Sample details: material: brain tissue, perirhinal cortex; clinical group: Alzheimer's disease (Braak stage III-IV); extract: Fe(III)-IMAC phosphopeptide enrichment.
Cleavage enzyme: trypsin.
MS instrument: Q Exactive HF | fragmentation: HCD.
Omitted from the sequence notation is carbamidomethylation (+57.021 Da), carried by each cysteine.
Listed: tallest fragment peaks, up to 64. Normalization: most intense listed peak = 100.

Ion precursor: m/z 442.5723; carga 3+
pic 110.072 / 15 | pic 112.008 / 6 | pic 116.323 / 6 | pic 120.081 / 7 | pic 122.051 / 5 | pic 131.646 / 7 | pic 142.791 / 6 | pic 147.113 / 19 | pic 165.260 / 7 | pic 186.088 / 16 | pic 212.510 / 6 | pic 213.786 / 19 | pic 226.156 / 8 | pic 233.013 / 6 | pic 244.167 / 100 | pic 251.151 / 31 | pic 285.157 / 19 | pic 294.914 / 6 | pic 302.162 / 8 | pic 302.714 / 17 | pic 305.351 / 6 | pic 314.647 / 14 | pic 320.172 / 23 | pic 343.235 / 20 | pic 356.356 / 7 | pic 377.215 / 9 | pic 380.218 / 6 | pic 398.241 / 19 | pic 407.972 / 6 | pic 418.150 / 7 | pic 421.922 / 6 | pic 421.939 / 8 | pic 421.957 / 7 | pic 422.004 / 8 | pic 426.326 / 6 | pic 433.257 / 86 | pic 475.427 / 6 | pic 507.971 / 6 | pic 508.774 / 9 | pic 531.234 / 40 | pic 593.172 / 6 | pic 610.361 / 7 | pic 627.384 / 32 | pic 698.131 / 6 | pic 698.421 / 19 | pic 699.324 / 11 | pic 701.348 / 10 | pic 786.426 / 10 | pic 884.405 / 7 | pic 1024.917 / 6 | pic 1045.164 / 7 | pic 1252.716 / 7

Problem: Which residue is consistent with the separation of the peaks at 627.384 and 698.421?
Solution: They sit 71.037 apart, and that matches alanine (A) (residue mass 71.037).

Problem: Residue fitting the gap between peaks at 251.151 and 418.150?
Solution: Between the peaks lies a gap of 166.999, matching serine (S) with phosphorylation, for which the residue mass is 166.998.

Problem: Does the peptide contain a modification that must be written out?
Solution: Yes - phosphorylation on S3.

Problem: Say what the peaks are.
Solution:
- 110.072: immonium H
- 147.113: y(1)
- 186.088: int(GQ)
- 226.156: y(2)-H2O
- 244.167: y(2)
- 251.151: b(2)
- 285.157: int(GQV)
- 314.647: b(5) 2+
- 320.172: b(3)-H3PO4
- 343.235: y(3)
- 398.241: y(8) 2+
- 418.150: b(3)
- 433.257: b(4)-H3PO4
- 531.234: b(4)
- 610.361: y(6)-NH3
- 627.384: y(6)
- 698.421: y(7)
- 699.324: b(6)
- 786.426: b(8)-H3PO4
- 884.405: b(8)

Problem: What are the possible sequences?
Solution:
1. HLS(ph)LPAGQVVPK | secure